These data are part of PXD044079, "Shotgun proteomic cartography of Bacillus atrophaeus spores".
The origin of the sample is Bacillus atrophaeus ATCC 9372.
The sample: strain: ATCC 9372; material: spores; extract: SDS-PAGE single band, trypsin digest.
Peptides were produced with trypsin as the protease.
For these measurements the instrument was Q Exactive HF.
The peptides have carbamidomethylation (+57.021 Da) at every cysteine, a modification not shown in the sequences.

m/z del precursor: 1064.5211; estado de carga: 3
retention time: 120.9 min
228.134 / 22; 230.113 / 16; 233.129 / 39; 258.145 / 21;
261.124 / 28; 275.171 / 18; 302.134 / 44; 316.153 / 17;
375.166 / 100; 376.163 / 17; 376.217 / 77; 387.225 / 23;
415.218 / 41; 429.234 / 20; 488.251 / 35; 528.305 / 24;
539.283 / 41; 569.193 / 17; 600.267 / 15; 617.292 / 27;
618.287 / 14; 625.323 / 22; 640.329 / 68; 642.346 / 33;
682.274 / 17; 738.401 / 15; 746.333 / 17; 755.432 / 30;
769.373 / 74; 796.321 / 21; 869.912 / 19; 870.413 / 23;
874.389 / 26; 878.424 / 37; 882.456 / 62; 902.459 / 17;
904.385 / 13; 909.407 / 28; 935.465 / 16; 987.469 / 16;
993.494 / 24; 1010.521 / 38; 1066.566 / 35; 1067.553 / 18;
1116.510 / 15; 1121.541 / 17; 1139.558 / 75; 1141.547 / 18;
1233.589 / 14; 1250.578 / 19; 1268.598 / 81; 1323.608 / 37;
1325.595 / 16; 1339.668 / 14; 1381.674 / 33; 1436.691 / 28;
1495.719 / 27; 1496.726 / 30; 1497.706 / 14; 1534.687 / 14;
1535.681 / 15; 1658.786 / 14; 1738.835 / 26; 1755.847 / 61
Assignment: VSDLINIM(ox)YEELPYNLEEQLETYTQK, near certain, 99%
Modified residues: oxidation on M8; Formula: C142H219N31O50S; Precursor error: +4.6 ppm; Matched intensity: 81%; Backbone bonds with an ion: 20 of 25; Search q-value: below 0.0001; Protein: Pyruvate dehydrogenase E1 component subunit alpha (BATR1942_05060, A0ABN3Z841); Order not fixed by the main ion series: V1-D3, Y9-E11, Q25-K26
Peak annotations: int IN 228.134, int TQ 230.113, int PY-CO 233.129, y2-NH3 258.145, int PY 261.124, y2 275.171, b3 302.134, int SDL 316.153, int NIM(ox) 375.166, y3 376.217, a4 387.225, b4 415.218, int SDLI 429.234, int INIM(ox) 488.251, b5 528.305, y4 539.283, int M(ox)YEE 569.193, int PYNLE 617.292, b6-NH3 625.323, y5 640.329, b6 642.346, b7-NH3 738.401, int PYNLEE 746.333, b7 755.432, y6 769.373, y14-NH3(2+) 869.912, y14-NH3(2+) 13C 870.413, y14(2+) 878.424, y7 882.456, b8 902.459, y8-NH3 993.494, y8 1010.521, y9-H2O 1121.541, y9 1139.558, y10-H2O 1250.578, y10 1268.598, b11 1323.608, y11 1381.674, b12 1436.691, y12 1495.719, y12 13C 1496.726, y13 1658.786, y14-NH3 1738.835, y14 1755.847